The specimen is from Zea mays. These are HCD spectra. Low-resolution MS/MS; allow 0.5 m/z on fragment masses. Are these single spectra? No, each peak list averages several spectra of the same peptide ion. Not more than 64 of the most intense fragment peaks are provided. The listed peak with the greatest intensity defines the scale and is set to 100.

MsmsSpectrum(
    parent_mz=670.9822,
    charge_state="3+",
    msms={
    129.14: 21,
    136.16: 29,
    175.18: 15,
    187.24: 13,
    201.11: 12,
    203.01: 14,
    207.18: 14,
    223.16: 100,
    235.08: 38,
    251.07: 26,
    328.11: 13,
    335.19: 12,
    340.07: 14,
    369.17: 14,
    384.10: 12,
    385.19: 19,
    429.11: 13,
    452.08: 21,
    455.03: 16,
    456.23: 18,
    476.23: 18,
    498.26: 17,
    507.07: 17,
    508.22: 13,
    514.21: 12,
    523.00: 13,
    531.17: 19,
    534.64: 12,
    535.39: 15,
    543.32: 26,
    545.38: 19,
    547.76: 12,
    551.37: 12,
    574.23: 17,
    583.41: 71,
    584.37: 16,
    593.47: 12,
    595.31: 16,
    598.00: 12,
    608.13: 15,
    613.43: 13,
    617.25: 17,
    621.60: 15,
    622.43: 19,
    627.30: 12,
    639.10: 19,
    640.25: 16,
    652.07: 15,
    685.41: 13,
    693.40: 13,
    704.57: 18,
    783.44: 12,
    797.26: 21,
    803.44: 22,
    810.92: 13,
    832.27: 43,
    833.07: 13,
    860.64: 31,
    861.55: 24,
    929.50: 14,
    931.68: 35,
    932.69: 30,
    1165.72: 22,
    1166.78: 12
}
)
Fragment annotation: 175.18 = y1 +R; 456.23 = y4 +PAI; 543.32 = y5 +S; 803.44 = y7 +FI; 860.64 = y8 +G; 931.68 = y9 +A; 1165.72 = y11 +PH; 583.41 = y11++; 704.57 = y13++ +LE; 251.07 = b2 +SY; 832.27 = y16-H3PO4++; 223.16 = a2; 136.16 = Y immonium; 1166.78 = y11 isotope
Top hit: SYAS(ph)DLEPHAGFISPAIR (leaning); alternatively S(ph)YASDLEPHAGFISPAIR (doubtful)
Too few site-determining ions to place the modification firmly.